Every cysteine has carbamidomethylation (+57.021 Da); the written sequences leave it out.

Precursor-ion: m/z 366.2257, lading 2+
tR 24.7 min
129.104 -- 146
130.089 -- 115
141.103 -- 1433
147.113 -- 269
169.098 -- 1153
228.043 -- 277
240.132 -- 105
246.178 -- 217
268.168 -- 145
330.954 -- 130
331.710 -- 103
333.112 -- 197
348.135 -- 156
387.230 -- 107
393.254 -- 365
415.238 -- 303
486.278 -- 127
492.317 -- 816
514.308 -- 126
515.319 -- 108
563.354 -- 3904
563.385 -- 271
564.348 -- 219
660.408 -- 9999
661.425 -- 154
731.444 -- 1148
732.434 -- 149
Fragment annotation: {"y1": 147.113, "y2": 246.178, "y3": 393.254, "y4": 492.317, "y5": 563.354, "y6": 660.408, "b2": 169.098, "b3": 240.132, "b5": 486.278, "y1-H2O": 129.104, "a2": 141.103, "precursor": 731.444, "internal PAV": 268.168}
Interpretation: APAVFVK
ID confidence: near certain
Modifications: none
Elemental formula: C36H58N8O8
Calculated mass: 730.4378 Da
Intensity explained: 89%
Protein match: Lipoprotein lipase (LPL, A0A6D2WUG4)
Residues: 458-464

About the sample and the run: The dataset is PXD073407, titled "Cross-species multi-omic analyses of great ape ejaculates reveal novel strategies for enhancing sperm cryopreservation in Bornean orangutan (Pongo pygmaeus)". The study's record names Pan troglodytes and Pongo pygmaeus. Sample details: material: seminal plasma. Cleaved with trypsin. Instrument = Orbitrap Fusion.